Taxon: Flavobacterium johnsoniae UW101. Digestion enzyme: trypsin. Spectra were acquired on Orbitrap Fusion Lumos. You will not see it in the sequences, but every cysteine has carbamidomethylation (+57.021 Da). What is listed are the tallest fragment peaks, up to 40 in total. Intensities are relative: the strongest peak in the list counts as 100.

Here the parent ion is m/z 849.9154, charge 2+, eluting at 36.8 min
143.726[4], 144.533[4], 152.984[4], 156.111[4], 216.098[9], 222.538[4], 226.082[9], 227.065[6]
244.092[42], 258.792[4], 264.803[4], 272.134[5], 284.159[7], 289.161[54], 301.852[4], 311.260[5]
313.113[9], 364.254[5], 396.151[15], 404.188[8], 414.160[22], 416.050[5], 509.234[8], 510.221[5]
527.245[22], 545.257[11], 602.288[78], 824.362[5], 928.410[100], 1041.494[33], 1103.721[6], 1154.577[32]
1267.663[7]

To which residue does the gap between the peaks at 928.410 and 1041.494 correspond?
The distance between the peaks is 113.084, which fits the residue mass of leucine or isoleucine (L/I), 113.084.

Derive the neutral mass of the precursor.
1697.816 Da; that is (m/z − 1.00728) times 2.

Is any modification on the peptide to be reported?
Yes, the peptide is modified: deamidation on N13.

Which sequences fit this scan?
  NESTIIIPNDPTN[Deamidated]GGR (confident, 99%)

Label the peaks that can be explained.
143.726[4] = ?, 144.533[4] = ?, 152.984[4] = ?, 156.111[4] = ?, 216.098[9] = a2, 222.538[4] = ?, 226.082[9] = b2-H2O, 227.065[6] = b2-NH3
244.092[42] = b2, 258.792[4] = ?, 264.803[4] = ?, 272.134[5] = y3-NH3, 284.159[7] = ?, 289.161[54] = y3, 301.852[4] = ?, 311.260[5] = ?
313.113[9] = b3-H2O, 364.254[5] = ?, 396.151[15] = ?, 404.188[8] = y4, 414.160[22] = b4-H2O, 416.050[5] = ?, 509.234[8] = ?, 510.221[5] = ?
527.245[22] = b5-H2O, 545.257[11] = b5, 602.288[78] = y6, 824.362[5] = ?, 928.410[100] = y9, 1041.494[33] = y10, 1103.721[6] = ?, 1154.577[32] = y11
1267.663[7] = y12

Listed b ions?
b2 and b5.

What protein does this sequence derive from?
Lipoprotein (Fjoh_3984, A5FCS9), residues 128 to 143.

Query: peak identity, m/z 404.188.
At m/z 404.188 the ion is y4, which denotes the last 4 residues (NGGR), charge 1+.